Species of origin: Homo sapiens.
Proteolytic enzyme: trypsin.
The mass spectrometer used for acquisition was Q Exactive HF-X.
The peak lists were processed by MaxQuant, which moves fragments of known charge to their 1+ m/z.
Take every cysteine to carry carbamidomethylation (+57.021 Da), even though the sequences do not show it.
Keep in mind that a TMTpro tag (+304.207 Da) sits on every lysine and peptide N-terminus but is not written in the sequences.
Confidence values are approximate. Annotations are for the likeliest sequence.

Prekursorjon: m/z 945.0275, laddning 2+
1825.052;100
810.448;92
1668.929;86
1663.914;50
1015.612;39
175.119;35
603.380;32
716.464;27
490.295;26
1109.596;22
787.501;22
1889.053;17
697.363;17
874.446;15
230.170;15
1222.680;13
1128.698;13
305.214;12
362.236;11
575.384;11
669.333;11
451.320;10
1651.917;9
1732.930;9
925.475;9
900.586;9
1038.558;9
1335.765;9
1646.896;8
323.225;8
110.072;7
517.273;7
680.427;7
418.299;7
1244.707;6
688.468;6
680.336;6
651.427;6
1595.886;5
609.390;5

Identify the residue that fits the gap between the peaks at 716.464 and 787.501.
Observed difference: 71.037. Matching residue: alanine (A). Residue mass: 71.037.

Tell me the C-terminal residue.
That is arginine (R).

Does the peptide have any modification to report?
The answer is yes: oxidation on M10.

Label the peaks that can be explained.
y1 +R 175.12, y5 517.27, y8 +LPM[Oxidation] 874.45, b1 +G 362.24, b2 +Q 490.30, b3 +L 603.38, b4 +I 716.46, b5 +A 787.50, b6 +L 900.59, b7 +D 1015.61, b8 +L 1128.70, y7-CH4SO 697.36, y8-CH4SO 810.45, y9-CH4SO 925.48, y10-CH4SO 1038.56, y11-CH4SO 1109.60, y12-CH4SO 1222.68, y13-CH4SO 1335.77, a3 575.38, a4 688.47, p 1889.05, tag ion 305.21

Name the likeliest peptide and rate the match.
GQLIALDLPM[Oxidation]AVGDR
P(correct): 99%

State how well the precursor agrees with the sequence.
theoretical_mz=945.0279; error=-0.4 ppm.

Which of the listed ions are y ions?
y1, y5 and y8.

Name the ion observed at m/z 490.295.
Identity of m/z 490.295: b2 - the first 2 residues (GQ), charge 1+.